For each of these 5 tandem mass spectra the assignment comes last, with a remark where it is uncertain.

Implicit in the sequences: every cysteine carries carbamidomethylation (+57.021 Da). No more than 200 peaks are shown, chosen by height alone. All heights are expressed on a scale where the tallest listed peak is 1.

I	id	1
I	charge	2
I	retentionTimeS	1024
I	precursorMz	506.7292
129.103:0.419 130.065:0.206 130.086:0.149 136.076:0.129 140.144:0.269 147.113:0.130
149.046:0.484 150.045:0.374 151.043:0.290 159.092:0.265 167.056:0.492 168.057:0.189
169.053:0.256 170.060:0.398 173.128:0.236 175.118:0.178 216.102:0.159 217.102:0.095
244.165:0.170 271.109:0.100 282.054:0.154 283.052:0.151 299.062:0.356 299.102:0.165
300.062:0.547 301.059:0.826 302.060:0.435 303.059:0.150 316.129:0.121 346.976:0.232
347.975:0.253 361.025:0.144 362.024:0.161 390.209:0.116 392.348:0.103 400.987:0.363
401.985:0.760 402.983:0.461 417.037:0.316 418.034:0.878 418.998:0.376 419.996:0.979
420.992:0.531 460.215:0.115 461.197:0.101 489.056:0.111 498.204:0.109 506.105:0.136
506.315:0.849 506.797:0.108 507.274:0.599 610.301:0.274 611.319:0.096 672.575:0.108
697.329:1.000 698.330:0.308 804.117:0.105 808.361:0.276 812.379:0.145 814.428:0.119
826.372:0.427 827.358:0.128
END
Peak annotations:
697.329,y6
826.372,y7
698.330,y6 isotope
808.361,y7-H2O
610.301,y5
159.092,Imm-W
175.118,y1
136.076,Imm-Y
316.129,b2
390.209,y3
First choice: WESGYNTR - highly likely

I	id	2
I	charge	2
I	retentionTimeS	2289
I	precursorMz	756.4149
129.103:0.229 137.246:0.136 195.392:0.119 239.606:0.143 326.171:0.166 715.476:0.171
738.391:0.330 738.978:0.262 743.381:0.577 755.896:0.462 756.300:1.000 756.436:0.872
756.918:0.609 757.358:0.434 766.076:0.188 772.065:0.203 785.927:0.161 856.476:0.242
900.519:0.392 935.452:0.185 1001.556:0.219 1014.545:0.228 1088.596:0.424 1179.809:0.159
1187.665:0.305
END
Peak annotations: nothing assigned
First choice: not identified

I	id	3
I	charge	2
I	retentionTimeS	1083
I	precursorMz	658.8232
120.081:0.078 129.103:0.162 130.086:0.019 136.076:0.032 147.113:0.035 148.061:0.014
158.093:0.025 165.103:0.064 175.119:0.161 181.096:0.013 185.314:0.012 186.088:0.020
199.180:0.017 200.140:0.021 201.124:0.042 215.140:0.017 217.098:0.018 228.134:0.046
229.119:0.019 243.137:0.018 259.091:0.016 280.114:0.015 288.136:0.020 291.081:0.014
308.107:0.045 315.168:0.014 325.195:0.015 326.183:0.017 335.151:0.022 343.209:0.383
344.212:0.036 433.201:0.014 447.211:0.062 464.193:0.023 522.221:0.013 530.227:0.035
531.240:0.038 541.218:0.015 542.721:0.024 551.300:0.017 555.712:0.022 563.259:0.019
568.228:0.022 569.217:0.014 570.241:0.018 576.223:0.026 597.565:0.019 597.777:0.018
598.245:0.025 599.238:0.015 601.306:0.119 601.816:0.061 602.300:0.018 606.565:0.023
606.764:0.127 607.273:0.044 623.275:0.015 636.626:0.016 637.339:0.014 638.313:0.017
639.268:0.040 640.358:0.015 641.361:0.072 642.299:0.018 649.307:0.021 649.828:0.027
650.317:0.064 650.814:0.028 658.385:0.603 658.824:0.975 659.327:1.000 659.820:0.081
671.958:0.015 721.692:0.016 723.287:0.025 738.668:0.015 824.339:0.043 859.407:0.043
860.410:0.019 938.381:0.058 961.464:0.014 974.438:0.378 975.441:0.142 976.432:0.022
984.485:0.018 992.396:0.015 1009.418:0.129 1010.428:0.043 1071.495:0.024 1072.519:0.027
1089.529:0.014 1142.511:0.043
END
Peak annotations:
659.327,precursor²⁺ isotope
658.824,precursor²⁺
343.209,y3
974.438,b8
175.119,y1
975.441,b8 isotope
601.306,y10²⁺
650.317,precursor-NH3²⁺
228.134,internal LN
859.407,b7
1142.511,b10
201.124,a2
344.212,y3 isotope
650.814,precursor-NH3²⁺ isotope
649.828,precursor-H2O²⁺
158.093,y1-NH3
1071.495,b9
200.140,internal LN-CO
860.410,b7 isotope
229.119,b2
563.259,b10-NH3²⁺
984.485,y8-NH3
326.183,y3-NH3
First choice: DISCLNRDPAR - about even

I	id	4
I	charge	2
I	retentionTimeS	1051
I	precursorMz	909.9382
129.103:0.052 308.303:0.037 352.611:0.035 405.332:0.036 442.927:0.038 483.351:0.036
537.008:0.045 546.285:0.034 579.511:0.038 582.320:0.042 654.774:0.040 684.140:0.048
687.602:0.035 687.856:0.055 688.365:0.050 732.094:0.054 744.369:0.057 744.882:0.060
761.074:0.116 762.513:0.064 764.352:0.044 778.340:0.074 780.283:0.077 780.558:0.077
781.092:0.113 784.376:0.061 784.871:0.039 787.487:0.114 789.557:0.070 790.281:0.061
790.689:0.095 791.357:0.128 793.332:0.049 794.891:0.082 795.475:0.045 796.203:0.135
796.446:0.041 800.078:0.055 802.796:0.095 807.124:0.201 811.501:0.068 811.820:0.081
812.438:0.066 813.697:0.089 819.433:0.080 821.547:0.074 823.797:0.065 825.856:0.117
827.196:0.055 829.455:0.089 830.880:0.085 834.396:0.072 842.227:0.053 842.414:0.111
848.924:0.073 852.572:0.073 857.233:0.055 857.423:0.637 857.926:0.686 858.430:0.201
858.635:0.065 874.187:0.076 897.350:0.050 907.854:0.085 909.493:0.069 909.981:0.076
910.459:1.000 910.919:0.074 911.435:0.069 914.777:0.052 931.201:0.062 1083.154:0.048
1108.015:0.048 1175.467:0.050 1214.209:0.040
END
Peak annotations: nothing assigned
First choice: no peptide assigned

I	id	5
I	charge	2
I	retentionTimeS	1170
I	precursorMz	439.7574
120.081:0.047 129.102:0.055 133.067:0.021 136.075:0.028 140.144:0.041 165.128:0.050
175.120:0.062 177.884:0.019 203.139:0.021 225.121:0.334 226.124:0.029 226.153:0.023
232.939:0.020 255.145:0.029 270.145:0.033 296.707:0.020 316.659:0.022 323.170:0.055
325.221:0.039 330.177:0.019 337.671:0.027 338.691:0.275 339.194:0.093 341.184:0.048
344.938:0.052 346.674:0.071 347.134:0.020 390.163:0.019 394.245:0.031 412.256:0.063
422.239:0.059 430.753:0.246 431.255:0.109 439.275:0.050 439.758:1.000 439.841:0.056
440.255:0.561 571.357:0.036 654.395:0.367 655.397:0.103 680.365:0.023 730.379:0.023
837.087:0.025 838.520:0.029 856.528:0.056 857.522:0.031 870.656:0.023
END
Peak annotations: nothing assigned
First choice: unknown

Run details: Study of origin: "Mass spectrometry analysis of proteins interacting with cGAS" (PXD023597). Species of origin: Homo sapiens. Recorded for this sample: strain: HEK293A; material: cell lysate immunoprecipitate; extract: S-protein agarose pull-down, SDS-PAGE gel slices, trypsin digest. Protein digestion was performed with trypsin. Fragmentation: HCD; instrument: LTQ Orbitrap Elite.